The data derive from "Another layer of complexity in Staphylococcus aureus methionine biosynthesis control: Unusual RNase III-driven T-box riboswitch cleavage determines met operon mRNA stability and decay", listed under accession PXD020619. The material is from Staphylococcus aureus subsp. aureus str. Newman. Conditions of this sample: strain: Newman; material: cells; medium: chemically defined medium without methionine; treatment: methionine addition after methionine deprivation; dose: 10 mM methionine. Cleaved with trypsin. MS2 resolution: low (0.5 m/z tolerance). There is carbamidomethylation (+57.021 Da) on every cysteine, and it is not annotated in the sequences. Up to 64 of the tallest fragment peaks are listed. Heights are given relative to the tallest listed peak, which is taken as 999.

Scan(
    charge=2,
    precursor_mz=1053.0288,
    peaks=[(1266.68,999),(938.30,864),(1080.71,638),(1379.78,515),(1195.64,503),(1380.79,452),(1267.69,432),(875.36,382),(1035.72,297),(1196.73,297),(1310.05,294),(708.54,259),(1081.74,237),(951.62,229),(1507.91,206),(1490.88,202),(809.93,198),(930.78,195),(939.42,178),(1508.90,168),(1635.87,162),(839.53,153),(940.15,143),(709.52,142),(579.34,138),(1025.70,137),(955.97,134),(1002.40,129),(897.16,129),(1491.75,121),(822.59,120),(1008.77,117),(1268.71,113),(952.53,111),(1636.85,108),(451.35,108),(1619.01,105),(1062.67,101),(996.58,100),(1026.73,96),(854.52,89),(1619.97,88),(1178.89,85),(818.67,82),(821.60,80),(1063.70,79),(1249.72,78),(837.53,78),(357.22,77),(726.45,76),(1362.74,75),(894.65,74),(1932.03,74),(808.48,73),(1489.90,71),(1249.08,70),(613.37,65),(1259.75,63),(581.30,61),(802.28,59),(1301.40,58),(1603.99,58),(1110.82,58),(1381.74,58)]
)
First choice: INELQQLADENEEKYLR, very strong, 99%
PTMs: none
Calculated monoisotopic mass: 2104.0437 Da
Bond coverage: 12 of 16
From protein: Protein GrpE (grpE, A6QHC4)
Position in protein: 63-79
Taxon: Staphylococcus aureus
Measured neutral mass: 2104.043 Da
Assignments: b3 = 357.22, y3 = 451.35, y4 = 579.34, b5-NH3 = 581.30, y5 or b6-H2O = 708.54, b6 = 726.45, y13^2+ = 818.67, b7-H2O = 821.60, b7-NH3 = 822.59, y6 = 837.53, b7 = 839.53, y14^2+ = 875.36, y15-H2O^2+ = 930.78, y7 = 951.62, y7 isotope = 952.53, y16^2+ = 996.58, b9 = 1025.70, b9 isotope = 1026.73, y8-H2O = 1062.67, y8-H2O isotope = 1063.70, y8 = 1080.71, y8 isotope = 1081.74, y9 = 1195.64, y9 isotope = 1196.73, y10-NH3 = 1249.72, y10 = 1266.68, y10 isotope = 1267.69, b11 = 1268.71, y11-NH3 = 1362.74, y11 = 1379.78, y11 isotope = 1380.79, y12-H2O = 1489.90, y12-NH3 = 1490.88, y12-NH3 isotope = 1491.75, y12 = 1507.91, y12 isotope = 1508.90, y13 = 1635.87